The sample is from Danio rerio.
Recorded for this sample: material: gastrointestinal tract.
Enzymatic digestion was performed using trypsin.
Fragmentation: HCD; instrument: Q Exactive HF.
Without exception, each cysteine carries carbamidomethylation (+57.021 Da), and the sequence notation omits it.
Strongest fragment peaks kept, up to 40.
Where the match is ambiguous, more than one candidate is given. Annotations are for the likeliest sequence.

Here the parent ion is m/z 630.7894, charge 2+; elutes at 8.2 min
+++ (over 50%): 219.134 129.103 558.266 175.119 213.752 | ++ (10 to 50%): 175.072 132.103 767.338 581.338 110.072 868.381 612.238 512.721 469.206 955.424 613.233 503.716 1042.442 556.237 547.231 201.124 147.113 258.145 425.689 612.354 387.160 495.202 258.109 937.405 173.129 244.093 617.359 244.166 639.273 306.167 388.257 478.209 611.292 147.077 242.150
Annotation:
y1 132.103
y2 219.134
y3 306.167
b5 639.273
b6 767.338
b7 868.381
b8 955.424
b8 2+ 478.209
b9 1042.442
y2-H2O 201.124
b7-H2O 2+ 425.689
b8-H2O 937.405
b8-H2O 2+ 469.206
b9-H2O 2+ 512.721
b10-H2O 2+ 556.237
internal SS-CO 147.077
internal SS 175.072
internal EQ 258.109
H immonium 110.072
Sequence: HKDEEQTSSSL - very high
Mods: none | Error: +1.0 ppm | Intensity explained: 49% | Backbone bonds with an ion: 6 of 10 | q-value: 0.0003 | Source protein: Amine oxidase (aoc2, A0A8M1N4I9) | Species: Danio rerio | Specificity: one end was not made by the enzyme